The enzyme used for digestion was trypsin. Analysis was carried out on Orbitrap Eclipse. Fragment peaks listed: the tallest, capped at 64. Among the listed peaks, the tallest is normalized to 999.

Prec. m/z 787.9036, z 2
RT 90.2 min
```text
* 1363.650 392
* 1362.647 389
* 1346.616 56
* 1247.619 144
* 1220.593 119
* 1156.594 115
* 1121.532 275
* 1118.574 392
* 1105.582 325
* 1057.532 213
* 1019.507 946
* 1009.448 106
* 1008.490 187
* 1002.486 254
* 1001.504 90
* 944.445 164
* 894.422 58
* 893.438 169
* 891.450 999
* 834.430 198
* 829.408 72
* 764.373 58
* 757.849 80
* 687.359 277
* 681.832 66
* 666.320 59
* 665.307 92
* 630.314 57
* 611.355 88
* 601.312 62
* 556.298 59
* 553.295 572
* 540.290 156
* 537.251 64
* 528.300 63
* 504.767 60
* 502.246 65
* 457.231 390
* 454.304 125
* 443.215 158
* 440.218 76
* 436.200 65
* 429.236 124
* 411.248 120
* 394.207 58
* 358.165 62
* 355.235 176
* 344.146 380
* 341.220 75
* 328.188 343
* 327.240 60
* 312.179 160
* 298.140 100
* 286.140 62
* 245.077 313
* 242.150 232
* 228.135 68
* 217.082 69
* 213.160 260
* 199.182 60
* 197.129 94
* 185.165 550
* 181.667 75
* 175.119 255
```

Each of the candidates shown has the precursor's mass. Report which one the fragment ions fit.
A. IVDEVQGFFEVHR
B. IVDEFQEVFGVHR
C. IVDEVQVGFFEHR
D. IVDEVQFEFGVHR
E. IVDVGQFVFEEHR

Option A.

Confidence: very high
Explained peaks:
891.45,y(7)+
1019.51,y(8)+
185.17,a(2)+
1118.57,y(9)+
1363.65,y(11)+ 13C
457.23,b(4)+
1362.65,y(11)+
344.15,VDE internal
328.19,b(3)+
245.08,DE internal
687.36,y(5)+
213.16,b(2)+
175.12,y(1)+
1002.49,y(8)-NH3+
834.43,y(6)+
312.18,y(2)+
443.22,VDEV internal
540.29,y(4)+
1247.62,y(10)+
429.24,a(4)+
411.25,y(3)+
1001.50,y(8)-H2O+
217.08,DE-CO internal
228.14,VQ internal
681.83,y(11)++
528.30,a(5)+
556.30,b(5)+